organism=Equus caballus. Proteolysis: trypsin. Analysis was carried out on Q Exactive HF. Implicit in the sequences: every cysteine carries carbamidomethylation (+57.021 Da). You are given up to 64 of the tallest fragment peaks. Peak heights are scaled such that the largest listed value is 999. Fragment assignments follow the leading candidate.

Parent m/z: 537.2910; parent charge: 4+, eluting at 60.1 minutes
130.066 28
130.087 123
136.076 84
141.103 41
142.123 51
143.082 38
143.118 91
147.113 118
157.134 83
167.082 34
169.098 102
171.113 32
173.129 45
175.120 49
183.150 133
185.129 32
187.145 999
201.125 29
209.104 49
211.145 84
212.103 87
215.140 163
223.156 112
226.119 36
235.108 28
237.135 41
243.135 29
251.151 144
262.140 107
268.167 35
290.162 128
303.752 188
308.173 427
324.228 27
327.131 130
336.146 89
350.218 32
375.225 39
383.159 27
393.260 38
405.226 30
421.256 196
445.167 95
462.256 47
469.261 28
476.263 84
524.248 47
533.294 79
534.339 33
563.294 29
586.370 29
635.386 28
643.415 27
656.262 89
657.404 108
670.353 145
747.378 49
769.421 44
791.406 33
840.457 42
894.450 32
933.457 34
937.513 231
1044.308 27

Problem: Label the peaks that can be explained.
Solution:
147.11  y1 +K
262.14  y2 +D
375.23  y3 +L
462.26  y4 +S
533.29  y5 +A
670.35  y6 +H
769.42  y7 +V
840.46  y8 +A
937.51  y9 +P
469.26  y9++
215.14  b2 +TL
635.39  b6
130.09  y1-NH3
747.38  y14-H2O++
268.17  b3-H2O
187.15  a2
308.17  internal AVH
327.13  internal PND
350.22  internal VHL
405.23  internal PAVH
421.26  internal LAVH
476.26  internal PAVHA
563.29  internal PAVHAS

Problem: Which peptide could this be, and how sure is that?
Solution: TLAVHLPNDFTPAVHASLDK
Posterior probability: 0.99